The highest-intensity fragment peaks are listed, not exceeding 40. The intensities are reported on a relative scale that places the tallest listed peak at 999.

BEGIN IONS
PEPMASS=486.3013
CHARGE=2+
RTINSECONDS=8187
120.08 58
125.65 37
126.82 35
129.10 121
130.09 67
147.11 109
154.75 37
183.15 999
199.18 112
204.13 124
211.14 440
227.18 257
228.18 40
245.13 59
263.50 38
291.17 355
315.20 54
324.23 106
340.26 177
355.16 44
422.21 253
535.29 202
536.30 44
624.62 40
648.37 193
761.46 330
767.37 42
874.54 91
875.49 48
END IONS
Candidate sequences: {"PIILLMSGK": 0.99}
Modified residues: none
Chemical formula: C45H82N10O11S
Calculated monoisotopic mass: 970.5885 Da
Precursor error: -0.5 ppm
Intensity explained: 89%
Backbone bonds with an ion: 8 of 8
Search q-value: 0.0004
From protein: UspA, universal stress protein (Tn6050) (uspA11, Q1LEG3)
Position in protein: 197-205
Organism: Cupriavidus metallidurans
Neutral mass: 970.588 Da
Labelled peaks:
- a2, 183.15
- b2, 211.14
- y3, 291.17
- y7, 761.46
- int II, 227.18
- y4, 422.21
- y5, 535.29
- y6, 648.37
- int IIL, 340.26
- y2, 204.13
- y1-H2O, 129.10
- int II-CO, 199.18
- y1, 147.11
- b3, 324.23
- y8, 874.54
- y1-NH3, 130.09
- int LM, 245.13

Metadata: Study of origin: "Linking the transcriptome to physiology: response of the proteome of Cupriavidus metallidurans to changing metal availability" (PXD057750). This sample is of Cupriavidus metallidurans CH34 origin. Recorded for this sample: medium: Tris-buffered mineral salt medium with sodium gluconate. Digestion enzyme: trypsin. How were the spectra acquired? On Orbitrap Exploris 480, using HCD.